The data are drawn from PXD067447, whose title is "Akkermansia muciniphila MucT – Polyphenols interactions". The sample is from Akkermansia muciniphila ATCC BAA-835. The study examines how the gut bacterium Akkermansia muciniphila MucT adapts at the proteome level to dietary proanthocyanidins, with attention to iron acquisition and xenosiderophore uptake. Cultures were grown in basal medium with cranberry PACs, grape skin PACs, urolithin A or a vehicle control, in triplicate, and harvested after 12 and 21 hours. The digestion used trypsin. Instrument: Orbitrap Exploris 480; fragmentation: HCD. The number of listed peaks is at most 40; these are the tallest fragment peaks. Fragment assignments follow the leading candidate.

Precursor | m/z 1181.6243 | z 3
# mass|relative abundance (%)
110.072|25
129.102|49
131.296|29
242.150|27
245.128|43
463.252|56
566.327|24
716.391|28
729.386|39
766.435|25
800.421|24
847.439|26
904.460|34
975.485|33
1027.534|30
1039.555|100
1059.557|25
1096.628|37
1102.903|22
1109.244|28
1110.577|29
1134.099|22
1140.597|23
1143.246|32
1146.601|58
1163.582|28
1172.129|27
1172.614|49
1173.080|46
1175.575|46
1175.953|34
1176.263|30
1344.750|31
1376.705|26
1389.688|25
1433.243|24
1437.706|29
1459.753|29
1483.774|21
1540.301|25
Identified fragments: {"immonium H": 110.072, "y4": 463.252, "b5-NH3": 566.327, "b19++": 1027.534, "b21++": 1134.099, "y21++": 1173.080, "b12": 1344.750, "b28++": 1540.301}
Call: KVLNQPATTMIFPGHGPYTNVKNELLTNPFIS with an M+1 precursor
Confidence: 0.20
Also possible: KVLNQPATTMIFPGHGPYTNVKN[+0.9840]ELLTNPFIS (prob. 0.20); KVLNQPATTMIFPGHGPYTN[+0.9840]VKNELLTNPFIS (prob. 0.05)
Observed mass: 3541.851 Da (M+1 peak)